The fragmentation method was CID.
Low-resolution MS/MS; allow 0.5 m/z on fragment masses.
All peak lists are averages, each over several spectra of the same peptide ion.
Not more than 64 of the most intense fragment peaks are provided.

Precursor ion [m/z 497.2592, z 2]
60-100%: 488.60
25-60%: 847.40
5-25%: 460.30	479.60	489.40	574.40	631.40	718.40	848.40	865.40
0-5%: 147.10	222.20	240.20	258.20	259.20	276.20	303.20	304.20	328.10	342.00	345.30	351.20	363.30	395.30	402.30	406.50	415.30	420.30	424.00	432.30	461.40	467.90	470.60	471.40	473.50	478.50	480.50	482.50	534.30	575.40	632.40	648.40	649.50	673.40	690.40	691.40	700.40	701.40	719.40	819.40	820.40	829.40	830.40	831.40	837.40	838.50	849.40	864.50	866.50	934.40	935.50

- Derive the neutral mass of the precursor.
  The value is 992.504 Da, the product of (m/z − 1.00728) and 2.

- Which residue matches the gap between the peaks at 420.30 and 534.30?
  Here the gap is 114.00, a match for asparagine (N) with its residue mass of 114.04.

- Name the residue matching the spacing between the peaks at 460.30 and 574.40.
  The gap amounts to 114.10; the matching residue is asparagine (N) at residue mass 114.04.

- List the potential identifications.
  RFGVNGSEK, 0.99

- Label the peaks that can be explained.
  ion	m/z
y1	147.10
y2-18	258.20
y4	420.30
b4	460.30
b4+i	461.40
prec-18^2	488.60
y5	534.30
b5	574.40
b5+i	575.40
b6	631.40
b6+i	632.40
b7-18	700.40
b7	718.40
b7+i	719.40
y8-18	819.40
b8-18	829.40
b8-17	830.40
b8-17+i	831.40
y8	837.40
y8+i	838.50
b8	847.40
b8+i	848.40

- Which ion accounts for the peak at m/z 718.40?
  m/z 718.40 represents b7, namely the first 7 residues (RFGVNGS), charge 1+.

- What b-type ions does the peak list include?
  b4, b5, b6, b7 and b8.

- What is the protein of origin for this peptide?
  Ovotransferrin (P02789), residues 633 to 641.